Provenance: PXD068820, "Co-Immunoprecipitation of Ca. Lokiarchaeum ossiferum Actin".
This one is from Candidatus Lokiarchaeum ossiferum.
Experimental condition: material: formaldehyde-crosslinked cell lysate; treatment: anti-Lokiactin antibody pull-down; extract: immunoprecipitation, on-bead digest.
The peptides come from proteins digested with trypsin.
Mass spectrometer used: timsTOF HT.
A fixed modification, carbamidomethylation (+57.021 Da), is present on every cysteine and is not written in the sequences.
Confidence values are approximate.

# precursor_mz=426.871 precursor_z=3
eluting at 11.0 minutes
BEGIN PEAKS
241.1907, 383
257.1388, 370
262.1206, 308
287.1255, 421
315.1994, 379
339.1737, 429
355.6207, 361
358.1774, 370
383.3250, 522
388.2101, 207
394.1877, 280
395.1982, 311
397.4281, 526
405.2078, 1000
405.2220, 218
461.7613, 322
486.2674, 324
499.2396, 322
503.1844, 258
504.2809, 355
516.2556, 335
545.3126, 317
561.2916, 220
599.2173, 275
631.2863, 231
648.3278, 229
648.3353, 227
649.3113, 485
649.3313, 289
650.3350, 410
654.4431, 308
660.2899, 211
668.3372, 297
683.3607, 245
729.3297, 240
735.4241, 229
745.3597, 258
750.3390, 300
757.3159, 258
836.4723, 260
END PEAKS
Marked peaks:
405.2078  y3
504.2809  y4
561.2916  y5
648.3278  y6
358.1774  b4
516.2556  b6
631.2863  b7
486.2674  y4-H2O
745.3597  y7-H2O
757.3159  b9-H2O
Proposed sequence: RGSGGTDSGVTER
Reliability: high, 99%
Next best: none
Mods: none
Formula: C48H83N19O22
Calculated mass: 1277.5960 Da
Matched intensity: 27%
Cleavages seen: 6 of 12
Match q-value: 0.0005
From protein: VCP-like ATPase (NEF87_004010, A0ABY6HW16)
Residues: 576-588
Protein's organism: Candidatus Lokiarchaeum